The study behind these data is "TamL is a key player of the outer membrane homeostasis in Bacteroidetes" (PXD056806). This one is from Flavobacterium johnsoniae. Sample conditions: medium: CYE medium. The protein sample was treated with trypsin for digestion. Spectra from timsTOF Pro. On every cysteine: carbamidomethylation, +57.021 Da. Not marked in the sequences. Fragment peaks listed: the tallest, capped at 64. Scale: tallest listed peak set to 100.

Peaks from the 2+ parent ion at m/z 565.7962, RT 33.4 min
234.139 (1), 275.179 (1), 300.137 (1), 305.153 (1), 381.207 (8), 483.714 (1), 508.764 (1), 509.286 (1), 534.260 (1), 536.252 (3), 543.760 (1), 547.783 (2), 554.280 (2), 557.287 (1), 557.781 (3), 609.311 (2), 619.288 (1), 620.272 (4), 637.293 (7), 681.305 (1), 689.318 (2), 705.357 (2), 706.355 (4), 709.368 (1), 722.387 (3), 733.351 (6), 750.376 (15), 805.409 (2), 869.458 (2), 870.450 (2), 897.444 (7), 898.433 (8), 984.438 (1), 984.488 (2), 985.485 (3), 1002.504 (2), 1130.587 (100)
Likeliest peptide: RSEYTLFSK
Certainty: 99%
PTMs: none
Formula: C51H79N13O16
Precursor mass error: +0.9 ppm
Intensity explained: 75%
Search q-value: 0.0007
Order not shown by the fragments: R1-Y4
Annotated peaks: y3 381.207 | b4 536.252 | p-NH3 2+ 557.287 | b5-H2O 619.288 | b5-NH3 620.272 | b5 637.293 | b6-NH3 733.351 | b6 750.376 | b7 897.444 | b8 984.488 | p 1130.587